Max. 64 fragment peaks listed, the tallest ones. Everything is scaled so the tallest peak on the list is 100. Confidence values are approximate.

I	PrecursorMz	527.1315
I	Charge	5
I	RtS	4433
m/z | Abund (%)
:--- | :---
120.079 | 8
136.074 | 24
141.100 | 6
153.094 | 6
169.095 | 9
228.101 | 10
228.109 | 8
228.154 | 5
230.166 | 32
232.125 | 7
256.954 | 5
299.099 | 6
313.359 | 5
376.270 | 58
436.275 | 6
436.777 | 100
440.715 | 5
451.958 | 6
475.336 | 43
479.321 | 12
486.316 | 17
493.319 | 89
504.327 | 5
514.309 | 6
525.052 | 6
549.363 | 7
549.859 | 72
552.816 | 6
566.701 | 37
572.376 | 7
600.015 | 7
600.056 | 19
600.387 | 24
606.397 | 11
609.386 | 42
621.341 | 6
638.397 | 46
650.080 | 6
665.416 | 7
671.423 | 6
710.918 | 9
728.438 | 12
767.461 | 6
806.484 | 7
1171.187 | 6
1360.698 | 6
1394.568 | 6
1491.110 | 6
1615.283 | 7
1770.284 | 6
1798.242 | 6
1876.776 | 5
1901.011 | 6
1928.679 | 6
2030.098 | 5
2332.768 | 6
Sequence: [TMT6plex]-K[TMT6plex]VADLILEK[TMT6plex]QPAYVK[TMT6plex]
Confidence in the match: secure
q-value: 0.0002
Protein match: Syndetin (Vps50, Q8CI71)
Species: Mus musculus
Precursor neutral mass: 2630.621 Da
Stretches of unproven order: K1-D4, E8-K9, P11-A12
Labelled peaks: {"b4²⁺": 436.78, "b5²⁺": 493.32, "b6²⁺": 549.86, "y1": 376.27, "y3": 638.40, "y2": 475.34, "b10³⁺": 609.39, "b9³⁺": 566.70, "cleaved tag": 230.17, "Y immonium": 136.07, "K[TMT6plex]Q internal": 486.32, "LEK[TMT6plex]Q internal": 728.44, "b7²⁺": 606.40, "y8²⁺": 710.92, "PA internal": 169.10, "b12³⁺": 665.42, "y5": 806.48, "PA-CO internal": 141.10, "y9²⁺": 767.46}

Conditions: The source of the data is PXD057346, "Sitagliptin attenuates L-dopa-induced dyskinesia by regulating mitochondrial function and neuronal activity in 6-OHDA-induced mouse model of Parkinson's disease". The sample material stems from Mus musculus. The sample: run type: fraction series; material: striatum; mixed conditions: vehicle + L-dopa and sitagliptin + L-dopa; fraction: fraction 05. Digested with trypsin. Data were collected with HCD fragmentation on Orbitrap Exploris 240.